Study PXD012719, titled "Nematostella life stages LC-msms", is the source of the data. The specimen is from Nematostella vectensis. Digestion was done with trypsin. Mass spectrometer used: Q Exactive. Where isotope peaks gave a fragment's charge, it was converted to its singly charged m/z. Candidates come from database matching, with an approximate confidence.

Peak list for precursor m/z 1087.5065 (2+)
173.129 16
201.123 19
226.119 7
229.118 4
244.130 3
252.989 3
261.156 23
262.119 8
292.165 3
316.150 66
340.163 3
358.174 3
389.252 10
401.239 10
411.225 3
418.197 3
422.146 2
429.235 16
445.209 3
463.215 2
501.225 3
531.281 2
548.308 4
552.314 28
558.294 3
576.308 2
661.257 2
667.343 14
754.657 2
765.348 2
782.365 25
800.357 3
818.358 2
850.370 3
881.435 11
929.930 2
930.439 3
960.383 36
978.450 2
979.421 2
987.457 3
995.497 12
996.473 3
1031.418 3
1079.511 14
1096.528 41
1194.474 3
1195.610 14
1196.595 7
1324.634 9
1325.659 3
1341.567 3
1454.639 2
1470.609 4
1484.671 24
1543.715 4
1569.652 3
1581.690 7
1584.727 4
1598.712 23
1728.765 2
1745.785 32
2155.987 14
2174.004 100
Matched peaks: 261.156 = y2+ +NK, 389.252 = y3+ +K, 552.314 = y4+ +Y, 667.343 = y5+ +D, 782.365 = y6+ +D, 881.435 = y7+ +V, 1096.528 = y9+ +TN, 1195.610 = y10+ +V, 1324.634 = y11+ +E, 1484.671 = y12+ +C(cam), 1598.712 = y13+ +N, 1745.785 = y14+ +F, 929.930 = y15++ +L, 987.457 = y16++ +D, 201.123 = b2+ +SL, 316.150 = b3+ +D, 429.235 = b4+ +L, 576.308 = b5+ +F, 850.370 = b7+ +NC(cam), 979.421 = b8+ +E, 244.130 = y2-NH3+, 765.348 = y6-NH3+, 978.450 = y8-NH3+, 1079.511 = y9-NH3+, 1581.690 = y13-NH3+, 1728.765 = y14-NH3+, 411.225 = b4-H2O+, 558.294 = b5-H2O+, 173.129 = a2+, 401.239 = a4+, 548.308 = a5+, 2174.004 = p+, 229.118 = int LD, 262.119 = int FN, 292.165 = int YK, 930.439 = y15++ M+1
Candidates:
* SLDLFNC(cam)EVTNVDDYKNK | 0.99
Mass error: -0.6 ppm
Intensity explained: 79%
Bonds covered: 14 of 17
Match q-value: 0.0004
Protein match: Acidic leucine-rich nuclear phosphoprotein 32 family member A (NEMVEDRAFT_v1g104042, A7S469)
Location: 112-129
Organism: Nematostella vectensis
Residues whose order the peaks leave open: S1-L2, T10-N11, N17-K18